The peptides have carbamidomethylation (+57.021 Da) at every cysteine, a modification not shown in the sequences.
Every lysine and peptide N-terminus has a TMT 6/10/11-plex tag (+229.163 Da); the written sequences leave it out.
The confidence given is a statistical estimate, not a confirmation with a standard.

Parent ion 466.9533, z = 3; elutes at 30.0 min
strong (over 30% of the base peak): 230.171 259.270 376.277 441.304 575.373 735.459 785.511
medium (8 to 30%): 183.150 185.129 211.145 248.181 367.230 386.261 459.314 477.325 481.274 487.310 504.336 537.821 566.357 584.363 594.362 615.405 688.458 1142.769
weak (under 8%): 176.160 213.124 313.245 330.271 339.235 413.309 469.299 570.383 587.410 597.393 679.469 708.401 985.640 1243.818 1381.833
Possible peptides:
1. HNINTITK [99%]
Mods: only the fixed ones
Molecular formula: C56[13C]8H109N15[15N]2O17
Share of listed intensity explained: 31%
Observed mass: 1397.838 Da
Ion assignments:
mz,ion
376.277,y1
477.325,y2
367.230,b1
481.274,b2
594.362,b3
708.401,b4
459.314,y2-H2O
339.235,a1
566.357,a3
230.171,tag ion

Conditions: Source organism: Bacillus subtilis PY79. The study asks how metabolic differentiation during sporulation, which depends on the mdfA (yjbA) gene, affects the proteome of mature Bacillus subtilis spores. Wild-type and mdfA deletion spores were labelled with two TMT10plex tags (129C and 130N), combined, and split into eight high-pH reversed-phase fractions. Sample details: strain: PY79; material: mature spores; extract: high pH reversed-phase peptide fraction; fraction: 6. The sample was digested using trypsin. Spectra were acquired on Orbitrap Fusion.